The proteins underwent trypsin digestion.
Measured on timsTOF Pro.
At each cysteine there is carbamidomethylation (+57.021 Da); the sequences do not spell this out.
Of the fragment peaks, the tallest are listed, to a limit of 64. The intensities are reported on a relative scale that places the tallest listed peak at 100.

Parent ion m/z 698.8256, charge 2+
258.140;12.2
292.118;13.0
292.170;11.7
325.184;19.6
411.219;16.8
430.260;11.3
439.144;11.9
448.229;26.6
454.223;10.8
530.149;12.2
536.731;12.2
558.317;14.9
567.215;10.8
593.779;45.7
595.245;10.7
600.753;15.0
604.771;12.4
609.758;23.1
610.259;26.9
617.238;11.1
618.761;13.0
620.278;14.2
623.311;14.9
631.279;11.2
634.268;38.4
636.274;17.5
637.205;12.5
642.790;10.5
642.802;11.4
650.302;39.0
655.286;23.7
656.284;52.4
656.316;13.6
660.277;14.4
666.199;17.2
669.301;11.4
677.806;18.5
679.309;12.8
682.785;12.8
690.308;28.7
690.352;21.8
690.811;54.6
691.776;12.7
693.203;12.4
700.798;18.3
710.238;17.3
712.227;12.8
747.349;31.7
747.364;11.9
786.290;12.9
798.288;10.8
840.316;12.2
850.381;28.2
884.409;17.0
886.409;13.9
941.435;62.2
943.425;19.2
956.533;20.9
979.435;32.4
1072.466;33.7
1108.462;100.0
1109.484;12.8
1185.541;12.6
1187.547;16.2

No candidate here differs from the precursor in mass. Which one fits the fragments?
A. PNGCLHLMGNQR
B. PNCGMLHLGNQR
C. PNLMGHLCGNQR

Option C.

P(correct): 0.99
Identified fragments:
941.435 y8
650.302 b6
634.268 y5
1072.466 y9
747.349 y6
690.308 parent-NH3²⁺
325.184 b3
884.409 y7
1185.541 y10
617.238 y5-NH3